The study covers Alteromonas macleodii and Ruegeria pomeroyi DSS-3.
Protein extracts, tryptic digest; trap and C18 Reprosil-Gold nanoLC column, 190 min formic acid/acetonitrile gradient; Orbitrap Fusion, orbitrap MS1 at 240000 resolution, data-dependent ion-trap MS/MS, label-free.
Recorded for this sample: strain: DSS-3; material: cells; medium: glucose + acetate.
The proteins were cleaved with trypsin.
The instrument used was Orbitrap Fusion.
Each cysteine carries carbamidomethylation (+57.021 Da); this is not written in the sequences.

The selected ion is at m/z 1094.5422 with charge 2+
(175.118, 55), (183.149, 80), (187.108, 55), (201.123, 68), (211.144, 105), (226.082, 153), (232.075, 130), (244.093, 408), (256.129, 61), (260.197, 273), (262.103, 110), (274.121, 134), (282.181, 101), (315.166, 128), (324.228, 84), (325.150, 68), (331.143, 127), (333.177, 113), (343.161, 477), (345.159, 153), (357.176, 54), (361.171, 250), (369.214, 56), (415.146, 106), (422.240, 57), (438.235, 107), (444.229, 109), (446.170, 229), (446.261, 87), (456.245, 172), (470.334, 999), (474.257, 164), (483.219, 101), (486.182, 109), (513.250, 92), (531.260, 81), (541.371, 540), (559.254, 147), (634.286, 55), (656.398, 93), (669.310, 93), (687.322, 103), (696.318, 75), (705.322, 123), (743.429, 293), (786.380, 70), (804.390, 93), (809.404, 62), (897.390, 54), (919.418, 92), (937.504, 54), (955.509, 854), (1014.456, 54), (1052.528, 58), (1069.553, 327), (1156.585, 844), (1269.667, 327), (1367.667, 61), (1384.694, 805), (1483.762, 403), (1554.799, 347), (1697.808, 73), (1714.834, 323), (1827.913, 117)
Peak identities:
y2	260.197
y4	470.334
y5	541.371
y6	656.398
y7	743.429
y9	955.509
y10	1069.553
y11	1156.585
y12	1269.667
y13	1384.694
y14	1483.762
y15	1554.799
y16	1714.834
y17	1827.913
b3	262.103
b4	361.171
b5	474.257
b6	634.286
b7	705.322
b8	804.390
b9	919.418
y9-H2O	937.504
y10-NH3	1052.528
y13-NH3	1367.667
y16-NH3	1697.808
b3-H2O	244.093
b4-H2O	343.161
b5-H2O	456.245
b8-H2O	786.380
a4	333.177
a5	446.261
int(PI-CO)	183.149
int(SV)	187.108
int(IS)	201.123
int(PI)	211.144
int(CA)	232.075
int(LC)	274.121
int(API)	282.181
int(ISN)	315.166
int(PIL)	324.228
int(CAV)	331.143
int(LCA)	345.159
int(PDSD)	415.146
int(VLCA)	444.229
int(CAVD)	446.170
int(PDSDA)	486.182
Shortlist:
* SSSVLCAVDISNPDSDAPILK (prob. 99%)
Molecular formula: C92H154N24O35S; Calculated mass: 2187.0729 Da; Intensity explained: 88%; Backbone bonds with an ion: 15 of 20; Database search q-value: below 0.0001; Residues the ladder does not order: P13-D14, P18-I19, L20-K21